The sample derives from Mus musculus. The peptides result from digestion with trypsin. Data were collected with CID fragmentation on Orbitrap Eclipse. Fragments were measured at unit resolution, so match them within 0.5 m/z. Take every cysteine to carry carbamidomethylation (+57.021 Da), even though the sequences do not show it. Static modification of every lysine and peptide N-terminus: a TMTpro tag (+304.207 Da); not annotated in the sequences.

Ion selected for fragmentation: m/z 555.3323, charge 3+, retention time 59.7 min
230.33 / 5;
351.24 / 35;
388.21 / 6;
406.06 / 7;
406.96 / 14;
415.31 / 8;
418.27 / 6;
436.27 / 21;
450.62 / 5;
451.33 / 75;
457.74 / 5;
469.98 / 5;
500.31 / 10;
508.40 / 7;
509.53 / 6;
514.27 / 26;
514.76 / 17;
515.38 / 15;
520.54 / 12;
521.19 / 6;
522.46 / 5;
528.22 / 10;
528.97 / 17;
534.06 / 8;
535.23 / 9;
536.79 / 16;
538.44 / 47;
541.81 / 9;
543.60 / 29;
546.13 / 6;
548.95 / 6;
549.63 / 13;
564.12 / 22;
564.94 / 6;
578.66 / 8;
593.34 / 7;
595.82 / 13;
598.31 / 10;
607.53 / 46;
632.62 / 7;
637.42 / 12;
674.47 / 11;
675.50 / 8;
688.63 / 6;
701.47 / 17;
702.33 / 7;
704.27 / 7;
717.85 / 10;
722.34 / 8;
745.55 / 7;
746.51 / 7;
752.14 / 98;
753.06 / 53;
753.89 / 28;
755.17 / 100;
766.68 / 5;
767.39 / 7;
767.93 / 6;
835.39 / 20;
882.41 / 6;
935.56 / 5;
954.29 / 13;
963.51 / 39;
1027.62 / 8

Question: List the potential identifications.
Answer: CIGSIQHLK (prob. 98%)

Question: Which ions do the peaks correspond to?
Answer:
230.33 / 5 [none];
351.24 / 35 [y3^2];
388.21 / 6 [none];
406.06 / 7 [none];
406.96 / 14 [none];
415.31 / 8 [y4^2];
418.27 / 6 [b5^2];
436.27 / 21 [none];
450.62 / 5 [none];
451.33 / 75 [y1];
457.74 / 5 [none];
469.98 / 5 [none];
500.31 / 10 [none];
508.40 / 7 [none];
509.53 / 6 [none];
514.27 / 26 [none];
514.76 / 17 [none];
515.38 / 15 [none];
520.54 / 12 [none];
521.19 / 6 [none];
522.46 / 5 [none];
528.22 / 10 [none];
528.97 / 17 [none];
534.06 / 8 [none];
535.23 / 9 [none];
536.79 / 16 [none];
538.44 / 47 [none];
541.81 / 9 [b7-H2O^2];
543.60 / 29 [none];
546.13 / 6 [none];
548.95 / 6 [none];
549.63 / 13 [precursor-H2O^3];
564.12 / 22 [none];
564.94 / 6 [none];
578.66 / 8 [none];
593.34 / 7 [none];
595.82 / 13 [none];
598.31 / 10 [b8-H2O^2];
607.53 / 46 [b8^2];
632.62 / 7 [none];
637.42 / 12 [none];
674.47 / 11 [none];
675.50 / 8 [none];
688.63 / 6 [none];
701.47 / 17 [y3];
702.33 / 7 [y3 13C];
704.27 / 7 [none];
717.85 / 10 [none];
722.34 / 8 [b4];
745.55 / 7 [none];
746.51 / 7 [none];
752.14 / 98 [none];
753.06 / 53 [none];
753.89 / 28 [none];
755.17 / 100 [none];
766.68 / 5 [none];
767.39 / 7 [none];
767.93 / 6 [none];
835.39 / 20 [b5];
882.41 / 6 [none];
935.56 / 5 [none];
954.29 / 13 [none];
963.51 / 39 [b6];
1027.62 / 8 [none]

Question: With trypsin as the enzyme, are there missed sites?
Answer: Missed cleavages: none.

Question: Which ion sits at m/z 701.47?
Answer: Ion y3 is the peak at m/z 701.47: the last 3 residues (HLK), charge 1+.

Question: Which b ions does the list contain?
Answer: b4, b5, b6 and b8.

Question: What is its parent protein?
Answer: ATP-binding cassette sub-family A member 9 (Abca9, Q8K449), residues 1500 to 1508; it is shared, with other genes numbering 4.